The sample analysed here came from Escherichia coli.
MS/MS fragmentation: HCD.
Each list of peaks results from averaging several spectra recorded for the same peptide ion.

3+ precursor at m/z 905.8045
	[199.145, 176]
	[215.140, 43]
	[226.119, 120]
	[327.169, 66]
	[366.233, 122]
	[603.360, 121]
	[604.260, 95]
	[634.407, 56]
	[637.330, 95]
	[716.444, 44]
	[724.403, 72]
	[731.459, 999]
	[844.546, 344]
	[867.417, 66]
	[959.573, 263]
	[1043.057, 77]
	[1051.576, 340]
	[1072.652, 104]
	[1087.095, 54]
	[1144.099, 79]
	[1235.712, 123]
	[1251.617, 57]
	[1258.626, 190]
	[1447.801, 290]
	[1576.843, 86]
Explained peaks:
731.459	y6
844.546	y7
1051.576	y18 2+
1447.801	y12
959.573	y8
199.145	b2
1235.712	y10
366.233	y6 2+
226.119	int PQ
1072.652	y9
604.260	int PDYLD
1576.843	y13
1144.099	y20 2+
1043.057	y18-NH3 2+
724.403	y12 2+
327.169	int PQT
634.407	y5
1087.095	y19 2+
Best hit: VVN[Deamidated]DNAPQTAKEPDYLDIPAFLRK (moderate); or VVNDN[Deamidated]APQTAKEPDYLDIPAFLRK (very weak)
The site of the modification is ambiguous.
Protein match: Cell division protein FtsZ (ftsZ, P0A9A6)
Position in protein: 357-380